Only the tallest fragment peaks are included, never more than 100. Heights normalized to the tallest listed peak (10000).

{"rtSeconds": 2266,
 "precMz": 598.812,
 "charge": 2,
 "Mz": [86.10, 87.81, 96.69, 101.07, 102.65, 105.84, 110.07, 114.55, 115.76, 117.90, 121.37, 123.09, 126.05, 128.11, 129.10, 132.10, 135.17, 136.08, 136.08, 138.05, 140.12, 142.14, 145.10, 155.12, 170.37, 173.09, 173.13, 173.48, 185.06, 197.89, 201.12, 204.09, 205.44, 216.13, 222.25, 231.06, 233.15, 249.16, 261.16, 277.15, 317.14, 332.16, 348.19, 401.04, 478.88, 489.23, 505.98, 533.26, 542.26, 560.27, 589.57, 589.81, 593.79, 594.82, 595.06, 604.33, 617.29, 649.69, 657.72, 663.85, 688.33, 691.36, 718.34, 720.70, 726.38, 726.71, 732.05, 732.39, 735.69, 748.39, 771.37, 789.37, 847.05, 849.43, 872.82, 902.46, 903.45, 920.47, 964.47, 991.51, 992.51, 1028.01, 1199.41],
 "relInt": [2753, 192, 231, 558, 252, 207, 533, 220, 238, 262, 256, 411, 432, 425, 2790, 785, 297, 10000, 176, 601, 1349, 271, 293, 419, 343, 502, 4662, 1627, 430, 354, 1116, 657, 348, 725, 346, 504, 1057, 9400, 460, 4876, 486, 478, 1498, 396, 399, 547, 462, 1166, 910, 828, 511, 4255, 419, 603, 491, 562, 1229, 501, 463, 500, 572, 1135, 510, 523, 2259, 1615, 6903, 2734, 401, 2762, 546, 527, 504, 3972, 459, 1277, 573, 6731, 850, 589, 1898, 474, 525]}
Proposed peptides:
#1 YLATGSKDQTI, probability 0.99
Modifications: none; Calculated mass: 1195.6085 Da; Bonds covered: 7 of 10; Observed mass: 1195.609 Da
Annotation: 86.10 (immonium L/I), 101.07 (immonium Q), 132.10 (y1), 136.08 (immonium Y), 145.10 (AT-CO internal), 173.09 (AT internal), 216.13 (SK internal), 233.15 (y2), 249.16 (a2), 277.15 (b2), 317.14 (ATGS internal), 348.19 (b3), 533.26 (b10++), 589.81 (parent-H2O++), 604.33 (y5), 691.36 (y6), 748.39 (y7), 849.43 (y8), 902.46 (y9-H2O), 903.45 (y9-NH3), 920.47 (y9), 964.47 (b9)

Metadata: The sample was obtained from Homo sapiens. Recorded for this sample: run type: fraction series; strain: SK-N-MC expressing HLA-A*02:01; material: cells; health: Ewing sarcoma; treatment: interferon gamma; dose: 100 IU/mL; time: 24 h; extract: HLA class I peptides (bb7.2 immunoprecipitation); fraction: 3. The peptides were analyzed without enzymatic digestion. Instrument = Orbitrap Fusion; fragmentation = HCD.